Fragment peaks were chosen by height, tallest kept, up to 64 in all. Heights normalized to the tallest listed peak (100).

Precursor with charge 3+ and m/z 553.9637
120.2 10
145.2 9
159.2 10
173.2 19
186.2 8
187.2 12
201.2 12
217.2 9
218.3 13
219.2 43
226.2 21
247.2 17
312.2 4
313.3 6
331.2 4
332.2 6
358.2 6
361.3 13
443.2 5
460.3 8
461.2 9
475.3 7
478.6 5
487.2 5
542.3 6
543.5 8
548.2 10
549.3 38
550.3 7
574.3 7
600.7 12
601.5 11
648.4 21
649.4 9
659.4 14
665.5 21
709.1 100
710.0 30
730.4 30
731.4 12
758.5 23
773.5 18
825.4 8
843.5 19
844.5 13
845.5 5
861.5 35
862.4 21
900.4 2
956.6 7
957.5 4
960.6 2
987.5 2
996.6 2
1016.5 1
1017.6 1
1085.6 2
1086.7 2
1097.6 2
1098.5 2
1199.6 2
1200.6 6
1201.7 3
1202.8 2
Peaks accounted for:
m/z 218.3: y2 +AK
m/z 475.3: y4 +KE
m/z 659.4: y6 +AI
m/z 730.4: y7 +A
m/z 843.5: y8 +I
m/z 956.6: y9 +L
m/z 1085.6: y10 +E
m/z 543.5: y10^2
m/z 1200.6: y11 +D
m/z 600.7: y11^2
m/z 665.5: y12^2 +E
m/z 709.1: y13^2 +S
m/z 758.5: y14^2 +V
m/z 145.2: b2 +GS
m/z 331.2: b4 +VS
m/z 460.3: b5 +E
m/z 201.2: y2-NH3
m/z 226.2: b3-H2O
m/z 313.3: b4-H2O
m/z 648.4: b13-H2O^2
m/z 548.2: p-H2O^3
m/z 731.4: y7 M+1
m/z 957.5: y9 M+1
m/z 1201.7: y11 M+1
Candidate: GSVSEDELIAAIKEAK (prob. 0.99)
Elemental formula: C71H122N18O27
Monoisotopic mass: 1658.8727 Da
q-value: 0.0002
Protein: Reticulon-1 (Rtn1, Q8K0T0)
Residues: 349-364
Neutral mass: 1658.869 Da

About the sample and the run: The sample was taken from Mus musculus. The sample: strain: Swiss; material: brain synaptic membrane fraction; time: postnatal day 15. The protease used was trypsin. Recorded with HCD fragmentation (instrument: Orbitrap Fusion). Fragments were measured at unit resolution, so match them within 0.5 m/z.